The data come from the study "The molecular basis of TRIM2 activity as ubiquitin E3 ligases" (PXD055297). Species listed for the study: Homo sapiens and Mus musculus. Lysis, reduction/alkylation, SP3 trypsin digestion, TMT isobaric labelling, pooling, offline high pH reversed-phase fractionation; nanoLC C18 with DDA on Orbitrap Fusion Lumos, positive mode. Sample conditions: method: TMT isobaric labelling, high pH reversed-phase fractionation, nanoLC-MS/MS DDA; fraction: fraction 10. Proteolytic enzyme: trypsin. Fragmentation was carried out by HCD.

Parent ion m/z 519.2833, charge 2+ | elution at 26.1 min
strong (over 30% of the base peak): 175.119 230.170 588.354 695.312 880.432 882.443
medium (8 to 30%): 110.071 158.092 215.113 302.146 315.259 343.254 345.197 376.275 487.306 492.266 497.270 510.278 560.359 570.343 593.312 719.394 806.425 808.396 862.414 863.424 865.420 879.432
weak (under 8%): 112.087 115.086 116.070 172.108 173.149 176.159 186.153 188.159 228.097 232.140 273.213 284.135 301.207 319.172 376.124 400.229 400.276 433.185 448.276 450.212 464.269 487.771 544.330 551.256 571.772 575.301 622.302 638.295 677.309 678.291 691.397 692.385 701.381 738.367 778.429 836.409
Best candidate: [+229.1629]-IGSTMSGR
P(correct): 99%
Matched intensity: 57%; Bonds covered: 7 of 7; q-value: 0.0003; Peptide ends: one end was not made by the enzyme
Identified fragments: 230.170 is tag ion; 695.312 is y7; 588.354 is b4; 175.119 is y1; 158.092 is y1-NH3; 487.306 is b3; 315.259 is a1; 719.394 is b5; 302.146 is y3-NH3; 343.254 is b1; 215.113 is y2-NH3; 510.278 is parent-H2O 2+; 806.425 is b6; 560.359 is a4; 570.343 is b4-H2O; 691.397 is a5; 400.276 is b2; 112.087 is imm(R-NH3); 232.140 is y2; 319.172 is y3; 778.429 is a6; 433.185 is y4-NH3; 678.291 is y7-NH3; 551.256 is y5; 450.212 is y4; 701.381 is b5-H2O; 677.309 is y7-H2O; 638.295 is y6